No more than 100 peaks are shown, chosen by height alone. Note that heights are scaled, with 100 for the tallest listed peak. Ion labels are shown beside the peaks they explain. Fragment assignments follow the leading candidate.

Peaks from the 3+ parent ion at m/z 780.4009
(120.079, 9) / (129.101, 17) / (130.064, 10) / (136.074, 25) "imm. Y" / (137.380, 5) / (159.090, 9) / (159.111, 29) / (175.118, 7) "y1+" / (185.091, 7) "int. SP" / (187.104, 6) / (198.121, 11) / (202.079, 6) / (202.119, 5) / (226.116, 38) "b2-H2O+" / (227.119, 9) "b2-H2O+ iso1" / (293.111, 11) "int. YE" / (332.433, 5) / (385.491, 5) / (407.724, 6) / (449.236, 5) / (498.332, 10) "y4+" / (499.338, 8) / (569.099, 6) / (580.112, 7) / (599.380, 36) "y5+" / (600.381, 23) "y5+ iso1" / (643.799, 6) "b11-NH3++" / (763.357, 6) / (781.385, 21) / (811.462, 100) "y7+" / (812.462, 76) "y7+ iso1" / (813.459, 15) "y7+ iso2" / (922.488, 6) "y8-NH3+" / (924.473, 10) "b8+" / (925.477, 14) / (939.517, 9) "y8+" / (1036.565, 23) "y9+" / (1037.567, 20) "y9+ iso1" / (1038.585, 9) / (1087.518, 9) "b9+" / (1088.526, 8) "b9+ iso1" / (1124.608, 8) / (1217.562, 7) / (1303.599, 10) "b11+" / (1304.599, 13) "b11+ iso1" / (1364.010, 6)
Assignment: DKEHSTIIYESPQPDTPLLR
Est. probability: 90%
Modified residues: none; Formula: C103H163N27O35; Precursor error: +0.2 ppm; Intensity explained: 69%; Bond coverage: 8 of 19; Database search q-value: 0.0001; Precursor neutral mass: 2338.181 Da; Order taken from the database: D1-I8, E10-S11, P14-D15, P17-L19

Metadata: The sample comes from Arabidopsis thaliana. Protease: trypsin. MS/MS on Orbitrap Exploris 480, fragmentation by HCD.